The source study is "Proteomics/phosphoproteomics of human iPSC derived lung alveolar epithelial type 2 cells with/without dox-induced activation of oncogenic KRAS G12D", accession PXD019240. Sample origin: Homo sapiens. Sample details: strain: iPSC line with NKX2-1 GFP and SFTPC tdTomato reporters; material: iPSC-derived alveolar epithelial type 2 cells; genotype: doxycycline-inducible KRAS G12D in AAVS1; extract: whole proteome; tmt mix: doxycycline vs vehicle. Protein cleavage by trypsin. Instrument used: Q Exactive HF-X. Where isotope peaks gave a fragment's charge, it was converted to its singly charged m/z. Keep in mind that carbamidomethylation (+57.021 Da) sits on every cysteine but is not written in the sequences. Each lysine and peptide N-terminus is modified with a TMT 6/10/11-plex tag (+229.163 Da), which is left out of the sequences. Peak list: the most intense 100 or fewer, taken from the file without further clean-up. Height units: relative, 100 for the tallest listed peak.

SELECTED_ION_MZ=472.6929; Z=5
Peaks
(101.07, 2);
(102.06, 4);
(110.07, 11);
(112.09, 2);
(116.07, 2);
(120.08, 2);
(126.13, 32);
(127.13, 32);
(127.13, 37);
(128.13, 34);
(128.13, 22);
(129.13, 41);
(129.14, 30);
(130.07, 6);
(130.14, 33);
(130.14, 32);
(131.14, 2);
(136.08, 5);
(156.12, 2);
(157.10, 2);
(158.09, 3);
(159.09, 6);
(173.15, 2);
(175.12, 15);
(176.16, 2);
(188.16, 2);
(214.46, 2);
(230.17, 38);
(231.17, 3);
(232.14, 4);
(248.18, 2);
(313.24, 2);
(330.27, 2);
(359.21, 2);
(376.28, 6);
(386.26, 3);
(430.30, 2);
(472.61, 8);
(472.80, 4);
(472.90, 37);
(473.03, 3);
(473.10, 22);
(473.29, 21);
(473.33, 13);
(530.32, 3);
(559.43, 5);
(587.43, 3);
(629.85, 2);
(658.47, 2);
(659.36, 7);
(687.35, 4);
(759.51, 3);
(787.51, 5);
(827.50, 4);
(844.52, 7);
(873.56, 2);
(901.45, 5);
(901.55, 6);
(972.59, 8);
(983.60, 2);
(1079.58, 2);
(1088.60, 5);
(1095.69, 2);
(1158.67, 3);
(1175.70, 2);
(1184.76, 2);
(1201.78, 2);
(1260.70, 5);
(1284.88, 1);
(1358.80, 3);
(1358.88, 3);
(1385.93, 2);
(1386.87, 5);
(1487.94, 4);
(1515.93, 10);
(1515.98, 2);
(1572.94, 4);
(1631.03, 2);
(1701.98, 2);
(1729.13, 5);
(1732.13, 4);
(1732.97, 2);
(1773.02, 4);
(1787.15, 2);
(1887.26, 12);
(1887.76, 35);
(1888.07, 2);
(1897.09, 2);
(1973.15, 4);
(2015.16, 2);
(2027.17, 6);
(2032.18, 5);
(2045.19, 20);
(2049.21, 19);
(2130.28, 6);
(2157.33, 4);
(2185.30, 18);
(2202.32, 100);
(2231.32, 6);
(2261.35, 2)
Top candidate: KAENAWKPSQKR - near certain, 99%
Precursor error: -1.1 ppm; Bond coverage: 8 of 11; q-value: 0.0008; Source protein: Eukaryotic translation initiation factor 4 gamma 3 (EIF4G3, O43432); Protein positions: 728-739; Taxon: Homo sapiens; Observed mass: 2358.428 Da
Peak labels:
y1+ 175.12
y5+ 844.52
y6+ 1201.78
y9+ 1572.94
y10+ 1701.98
y11+ 1773.02
b1+ 587.43
b2+ 658.47
b3+ 787.51
b4+ 901.55
b5+ 972.59
b6+ 1158.67
b7+ 1515.93
y1-NH3+ 158.09
y5-NH3+ 827.50
y6-NH3+ 1184.76
a1+ 559.43
a3+ 759.51
a4+ 873.56
a7+ 1487.94
immonium Q 101.07
immonium E 102.06
immonium R-NH3 112.09
immonium W 159.09
whole tag 230.17
reporter 126.13
reporter 127.13
reporter 127.13
reporter 128.13
reporter 128.13
reporter 129.13
reporter 129.14
reporter 130.14
reporter 130.14
reporter 131.14
whole tag M+1 231.17